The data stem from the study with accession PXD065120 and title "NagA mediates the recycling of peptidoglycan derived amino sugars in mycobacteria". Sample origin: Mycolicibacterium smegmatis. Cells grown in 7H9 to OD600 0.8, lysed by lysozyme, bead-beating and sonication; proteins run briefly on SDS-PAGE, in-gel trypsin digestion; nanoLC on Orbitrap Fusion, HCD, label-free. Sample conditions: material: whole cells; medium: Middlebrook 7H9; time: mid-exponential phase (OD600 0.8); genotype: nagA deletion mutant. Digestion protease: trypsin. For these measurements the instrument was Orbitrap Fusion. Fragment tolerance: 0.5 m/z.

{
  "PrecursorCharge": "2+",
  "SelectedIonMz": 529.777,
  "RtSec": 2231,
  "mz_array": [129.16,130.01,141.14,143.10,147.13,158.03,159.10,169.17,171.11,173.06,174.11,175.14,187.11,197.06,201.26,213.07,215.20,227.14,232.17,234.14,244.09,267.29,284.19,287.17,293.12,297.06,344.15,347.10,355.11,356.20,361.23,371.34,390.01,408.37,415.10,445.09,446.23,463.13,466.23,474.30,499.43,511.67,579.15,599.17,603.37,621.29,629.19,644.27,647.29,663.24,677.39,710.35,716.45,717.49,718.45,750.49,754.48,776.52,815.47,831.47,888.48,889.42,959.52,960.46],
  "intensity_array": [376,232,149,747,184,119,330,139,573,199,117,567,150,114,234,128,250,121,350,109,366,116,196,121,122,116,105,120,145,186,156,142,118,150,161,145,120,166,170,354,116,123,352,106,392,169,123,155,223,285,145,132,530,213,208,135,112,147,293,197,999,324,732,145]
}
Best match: VAGDLELGER (prob. 99%)
Molecular formula: C44H75N13O17; Theoretical neutral mass: 1057.5404 Da; Intensity explained: 42%; Cleavages seen: 8 of 9; Protein match: Bifunctional glutamine synthetase adenylyltransferase/adenylyl-removing enzyme (glnE, A0R082); Order taken from the database: G8-E9
Peak annotations: 143.10 -> a2; 171.11 -> b2; 175.14 -> y1; 287.17 -> y2-NH3; 344.15 -> y3-NH3; 361.23 -> y3; 474.30 -> y4; 603.37 -> y5; 716.45 -> y6; 717.49 -> y6 M+1; 831.47 -> y7; 888.48 -> y8; 889.42 -> y8 M+1; 959.52 -> y9; 960.46 -> y9 M+1